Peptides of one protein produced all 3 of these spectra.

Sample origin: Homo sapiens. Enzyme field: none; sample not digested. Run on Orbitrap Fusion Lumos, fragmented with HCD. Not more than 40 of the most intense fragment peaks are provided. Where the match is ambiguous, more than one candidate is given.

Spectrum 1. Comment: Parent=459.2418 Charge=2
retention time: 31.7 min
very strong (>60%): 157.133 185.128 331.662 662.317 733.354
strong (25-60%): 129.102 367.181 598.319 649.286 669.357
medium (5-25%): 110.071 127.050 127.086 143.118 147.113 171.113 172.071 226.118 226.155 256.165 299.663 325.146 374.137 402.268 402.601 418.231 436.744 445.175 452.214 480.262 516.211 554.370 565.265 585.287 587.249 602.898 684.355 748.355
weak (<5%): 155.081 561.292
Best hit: ALAPM[Oxidation]EAAK (very high, 99%)
Ions assigned:
  129.102 y1-H2O
  147.113 y1
  157.133 a2
  185.128 b2
  256.165 b3
  299.663 y6-CH4SO++
  331.662 y6++
  367.181 y7++
  374.137 internal PM[Oxidation]E
  418.231 y4
  445.175 internal APM[Oxidation]E
  516.211 internal PM[Oxidation]EAA
  565.265 y5
  598.319 y6-CH4SO
  662.317 y6
  669.357 y7-CH4SO
  733.354 y7

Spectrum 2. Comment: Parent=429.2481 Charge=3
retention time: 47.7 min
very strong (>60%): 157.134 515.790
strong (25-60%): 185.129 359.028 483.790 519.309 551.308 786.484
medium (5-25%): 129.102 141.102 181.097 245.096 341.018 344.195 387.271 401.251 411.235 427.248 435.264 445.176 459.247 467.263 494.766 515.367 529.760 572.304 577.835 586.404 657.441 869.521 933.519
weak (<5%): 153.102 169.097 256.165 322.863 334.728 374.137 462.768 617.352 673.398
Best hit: ALAPM[Oxidation]EAAKVRI (very high, 99%)
Ions assigned:
  141.102 internal AP-CO
  157.134 a2
  169.097 internal AP
  185.129 b2
  245.096 internal PM[Oxidation]
  256.165 b3
  344.195 y9+++
  374.137 internal PM[Oxidation]E
  387.271 y3
  435.264 y8-CH4SO++
  445.176 internal APM[Oxidation]E
  467.263 y8++
  483.790 y9-CH4SO++
  515.367 y4
  515.790 y9++
  519.309 y10-CH4SO++
  551.308 y10++
  586.404 y5
  657.441 y6
  786.484 y7
  869.521 y8-CH4SO
  933.519 y8

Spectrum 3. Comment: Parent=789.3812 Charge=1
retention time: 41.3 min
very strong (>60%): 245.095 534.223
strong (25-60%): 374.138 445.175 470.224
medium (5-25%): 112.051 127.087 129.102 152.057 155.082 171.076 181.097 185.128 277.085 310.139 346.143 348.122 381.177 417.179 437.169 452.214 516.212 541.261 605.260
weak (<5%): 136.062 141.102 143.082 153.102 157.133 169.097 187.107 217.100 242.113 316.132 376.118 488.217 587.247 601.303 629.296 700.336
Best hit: ALAPM[Oxidation]EAA (very high, 99%)
Ions assigned:
  143.082 y2-H2O
  157.133 a2
  185.128 b2
  316.132 internal APM[Oxidation]
  348.122 internal M[Oxidation]EA
  374.138 internal PM[Oxidation]E
  437.169 y4
  445.175 internal APM[Oxidation]E
  470.224 y5-CH4SO
  516.212 y5-H2O
  534.223 y5
  541.261 y6-CH4SO
  587.247 y6-H2O
  601.303 a6
  605.260 y6
  629.296 b6
  700.336 b7

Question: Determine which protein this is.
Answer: Solute carrier family 25 member 3 (SLC25A3, Q00325).

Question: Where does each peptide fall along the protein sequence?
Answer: ALAPMEAA (179-186), ALAPMEAAK (179-187), ALAPMEAAKVRI (179-190).

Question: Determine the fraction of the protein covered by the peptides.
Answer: Residue count: 12 covered of 362 total (3%).